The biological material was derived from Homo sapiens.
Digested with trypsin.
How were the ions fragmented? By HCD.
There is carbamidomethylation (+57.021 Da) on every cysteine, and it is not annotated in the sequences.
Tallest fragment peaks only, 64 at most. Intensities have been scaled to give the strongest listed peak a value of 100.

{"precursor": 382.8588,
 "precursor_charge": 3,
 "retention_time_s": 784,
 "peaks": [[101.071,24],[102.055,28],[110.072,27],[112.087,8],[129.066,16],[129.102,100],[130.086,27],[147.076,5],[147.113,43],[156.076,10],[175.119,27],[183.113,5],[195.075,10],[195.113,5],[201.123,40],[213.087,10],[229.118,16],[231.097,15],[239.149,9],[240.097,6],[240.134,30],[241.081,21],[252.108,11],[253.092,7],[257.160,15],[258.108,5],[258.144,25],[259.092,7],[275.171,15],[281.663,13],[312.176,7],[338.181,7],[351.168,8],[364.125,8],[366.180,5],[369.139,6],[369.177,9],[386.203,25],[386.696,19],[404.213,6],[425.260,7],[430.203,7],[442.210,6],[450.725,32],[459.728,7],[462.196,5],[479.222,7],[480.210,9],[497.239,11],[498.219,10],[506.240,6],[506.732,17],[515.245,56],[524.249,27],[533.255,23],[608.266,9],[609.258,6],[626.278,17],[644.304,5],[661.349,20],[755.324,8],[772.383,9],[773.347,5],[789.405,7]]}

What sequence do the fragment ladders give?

With a charge of 3+, the precursor at m/z 382.8588 amounts to 1145.555 Da as a neutral molecule.

The y ions, taken from the C-terminus, build up from water plus a proton (19.018):
y1 147.113: +128.095 = K
y2 275.171: +128.058 = Q
y3 404.213: +129.042 = E
y4 533.255: +129.042 = E
y5 661.349: +128.094 = K
y6 789.405: +128.056 = Q
Delta (MH+ - last y): 357.16 = a gap, left open

Partial sequence: [357.16]QKEEQK.

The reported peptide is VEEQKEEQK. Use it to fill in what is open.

357.16: VEE, 357.154 by calculation
Its calculated mass is 1145.556 Da, and the precursor gives 1145.555.

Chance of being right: 99%
What each peak is:
- 147.113: y1
- 275.171: y2
- 404.213: y3
- 533.255: y4
- 661.349: y5
- 789.405: y6
- 459.728: y7²⁺
- 524.249: y8²⁺
- 229.118: b2
- 129.102: y1-H2O
- 130.086: y1-NH3
- 257.160: y2-H2O
- 258.144: y2-NH3
- 386.203: y3-H2O
- 515.245: y4-H2O
- 772.383: y6-NH3
- 386.696: y6-NH3²⁺
- 450.725: y7-H2O²⁺
- 201.123: a2
- 101.071: Imm-Q
- 102.055: Imm-E